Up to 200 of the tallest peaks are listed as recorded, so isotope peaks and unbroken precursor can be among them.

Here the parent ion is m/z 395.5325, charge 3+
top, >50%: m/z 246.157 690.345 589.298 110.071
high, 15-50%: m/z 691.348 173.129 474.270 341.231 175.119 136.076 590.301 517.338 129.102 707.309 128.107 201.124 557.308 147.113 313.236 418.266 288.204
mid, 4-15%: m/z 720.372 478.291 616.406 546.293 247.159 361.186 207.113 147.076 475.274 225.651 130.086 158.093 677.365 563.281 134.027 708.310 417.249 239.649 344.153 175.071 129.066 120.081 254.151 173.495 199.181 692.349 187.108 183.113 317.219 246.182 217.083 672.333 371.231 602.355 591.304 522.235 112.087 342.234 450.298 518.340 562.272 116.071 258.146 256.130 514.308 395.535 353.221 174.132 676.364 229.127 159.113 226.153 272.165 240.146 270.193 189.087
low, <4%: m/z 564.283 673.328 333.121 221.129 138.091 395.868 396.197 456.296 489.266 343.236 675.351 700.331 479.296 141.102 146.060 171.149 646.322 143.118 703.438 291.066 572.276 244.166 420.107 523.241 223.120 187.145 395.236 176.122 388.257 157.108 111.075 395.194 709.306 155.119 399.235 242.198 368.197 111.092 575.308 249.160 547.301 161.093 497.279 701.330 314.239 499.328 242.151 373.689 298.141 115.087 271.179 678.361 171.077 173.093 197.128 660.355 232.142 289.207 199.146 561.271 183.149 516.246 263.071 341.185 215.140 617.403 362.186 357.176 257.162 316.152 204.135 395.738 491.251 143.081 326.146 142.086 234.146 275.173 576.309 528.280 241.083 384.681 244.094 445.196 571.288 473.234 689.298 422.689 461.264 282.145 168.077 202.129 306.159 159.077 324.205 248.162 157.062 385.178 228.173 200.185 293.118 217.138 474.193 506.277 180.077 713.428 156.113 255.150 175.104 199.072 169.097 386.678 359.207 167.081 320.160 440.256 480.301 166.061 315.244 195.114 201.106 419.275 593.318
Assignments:
ion	m/z
y1 +R	175.119
y2 +L	288.204
y3 +E	417.249
y4 +E	546.293
y5 +C(cm)	707.309
y6++ +H	422.689
b2 +RL	270.193
b3 +A	341.231
b4 +H	478.291
b4++	239.649
b5++ +C(cm)	320.160
b6++ +E	384.681
y1-H2O	157.108
y1-NH3	158.093
y2-NH3	271.179
y3-H2O	399.235
y4-H2O	528.280
y5-H2O	689.298
b3-NH3	324.205
b4-NH3	461.264
a2	242.198
a3	313.236
a4	450.298
parent+++	395.535
int. C(cm)EE	420.107
immonium H	110.071
immonium R-NH3	112.087
immonium H 13C	111.075
y1 13C	176.122
y2 13C	289.207
a3 13C	314.239
b3 13C	342.234
parent+++ 13C	395.868
b4 13C	479.296
b4 13C2	480.301
y4 13C	547.301
y5 13C	708.310
Likeliest peptide: RLAHC(cm)EELR, probability 99%
Molecular formula: C48H81N17O16S
Calculated monoisotopic mass: 1183.5768 Da
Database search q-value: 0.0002
From protein: Eukaryotic translation initiation factor 5B (EIF5B, O60841)
Residues: 849-857

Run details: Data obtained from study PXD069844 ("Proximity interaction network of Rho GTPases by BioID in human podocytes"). Sample: Homo sapiens. The sample: material: immortalized podocytes, streptavidin pulldown; treatment: BioID bait Rac1; genotype: nucleotide-free mutant. The digestion used trypsin. Instrument | Orbitrap Fusion.